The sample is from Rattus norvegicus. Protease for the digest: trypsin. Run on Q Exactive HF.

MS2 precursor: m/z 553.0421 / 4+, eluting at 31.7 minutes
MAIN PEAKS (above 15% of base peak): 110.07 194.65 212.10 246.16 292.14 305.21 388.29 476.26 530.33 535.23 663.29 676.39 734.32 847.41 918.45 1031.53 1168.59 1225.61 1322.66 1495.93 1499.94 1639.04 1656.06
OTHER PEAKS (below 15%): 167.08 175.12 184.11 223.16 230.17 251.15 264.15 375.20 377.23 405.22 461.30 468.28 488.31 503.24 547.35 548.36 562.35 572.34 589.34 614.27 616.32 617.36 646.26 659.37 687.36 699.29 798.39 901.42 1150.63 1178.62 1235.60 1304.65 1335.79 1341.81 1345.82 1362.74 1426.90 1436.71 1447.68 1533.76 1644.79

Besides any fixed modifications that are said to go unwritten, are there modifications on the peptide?
Yes. On the peptide: a TMTpro tag on K2 and carbamidomethylation on C14.

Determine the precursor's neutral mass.
Using (m/z − 1.00728) × 4, the mass is 2208.139 Da.

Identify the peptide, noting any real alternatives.
NK[TMTpro]EPNPGHLAIAQC[Carbamidomethyl]EAR - high, 99%

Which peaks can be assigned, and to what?
110.07  imm(H)
175.12  y1
184.11  internal-PN-CO
212.10  internal-PN
223.16  internal-HL-CO
246.16  y2
251.15  internal-HL
292.14  internal-PGH
305.21  cleaved tag
375.20  y3
405.22  internal-PGHL
476.26  internal-PGHLA
503.24  internal-PNPGH
530.33  b2-NH3
535.23  y4
547.35  b2
562.35  internal-K[TMTpro]E
589.34  internal-PGHLAI
616.32  internal-PNPGHL
646.26  y5-NH3
659.37  b3-NH3
663.29  y5
676.39  b3
734.32  y6
847.41  y7
901.42  y8-NH3
918.45  y8
1031.53  y9
1150.63  a8
1168.59  y10
1178.62  b8
1225.61  y11
1304.65  y12-H2O
1322.66  y12
1362.74  b10
1436.71  y13
1533.76  y14
1644.79  y15-H2O

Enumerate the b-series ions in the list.
b2, b3, b8 and b10.

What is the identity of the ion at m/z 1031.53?
The peak at m/z 1031.53 comes from y9, that is, the last 9 residues (LAIAQCEAR), charge 1+.